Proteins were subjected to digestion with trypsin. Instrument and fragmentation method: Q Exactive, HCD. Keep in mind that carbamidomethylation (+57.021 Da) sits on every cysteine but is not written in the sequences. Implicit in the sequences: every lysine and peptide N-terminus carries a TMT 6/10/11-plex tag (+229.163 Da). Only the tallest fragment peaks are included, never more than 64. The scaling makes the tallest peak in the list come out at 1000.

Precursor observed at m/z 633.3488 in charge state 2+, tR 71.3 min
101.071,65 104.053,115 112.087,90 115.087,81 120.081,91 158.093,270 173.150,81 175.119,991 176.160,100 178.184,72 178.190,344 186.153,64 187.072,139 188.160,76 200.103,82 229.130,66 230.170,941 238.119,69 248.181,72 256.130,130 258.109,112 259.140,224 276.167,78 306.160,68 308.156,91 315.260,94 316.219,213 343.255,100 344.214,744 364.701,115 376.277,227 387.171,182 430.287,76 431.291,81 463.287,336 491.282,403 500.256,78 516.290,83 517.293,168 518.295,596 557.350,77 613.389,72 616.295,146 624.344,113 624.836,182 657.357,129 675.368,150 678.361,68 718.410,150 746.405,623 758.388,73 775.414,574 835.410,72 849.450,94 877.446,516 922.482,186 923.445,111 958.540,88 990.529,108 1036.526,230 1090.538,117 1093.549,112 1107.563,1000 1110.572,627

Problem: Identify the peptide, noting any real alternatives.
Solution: NFPSAMITR, secure

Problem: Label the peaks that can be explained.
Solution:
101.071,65[?] 104.053,115[imm M] 112.087,90[imm R-NH3] 115.087,81[?] 120.081,91[imm F] 158.093,270[y1-NH3] 173.150,81[?] 175.119,991[y1] 176.160,100[?] 178.184,72[?] 178.190,344[?] 186.153,64[?] 187.072,139[?] 188.160,76[?] 200.103,82[?] 229.130,66[?] 230.170,941[tag ion] 238.119,69[internal PSA-H2O] 248.181,72[?] 256.130,130[internal PSA] 258.109,112[?] 259.140,224[y2-NH3] 276.167,78[y2] 306.160,68[?] 308.156,91[?] 315.260,94[?] 316.219,213[a1] 343.255,100[?] 344.214,744[b1] 364.701,115[?] 376.277,227[?] 387.171,182[internal PSAM] 430.287,76[?] 431.291,81[?] 463.287,336[a2] 491.282,403[b2] 500.256,78[internal PSAMI] 516.290,83[?] 517.293,168[?] 518.295,596[?] 557.350,77[?] 613.389,72[?] 616.295,146[?] 624.344,113[prec-H2O 2+] 624.836,182[prec-NH3 2+] 657.357,129[b4-H2O] 675.368,150[b4] 678.361,68[y6] 718.410,150[a5] 746.405,623[b5] 758.388,73[y7-NH3] 775.414,574[y7] 835.410,72[?] 849.450,94[a6] 877.446,516[b6] 922.482,186[y8] 923.445,111[?] 958.540,88[?] 990.529,108[b7] 1036.526,230[?] 1090.538,117[?] 1093.549,112[?] 1107.563,1000[?] 1110.572,627[?]

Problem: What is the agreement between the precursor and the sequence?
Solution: The error is +2.3 ppm, given a calculated m/z of 633.3473.

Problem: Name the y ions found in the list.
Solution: y1, y2, y6, y7 and y8.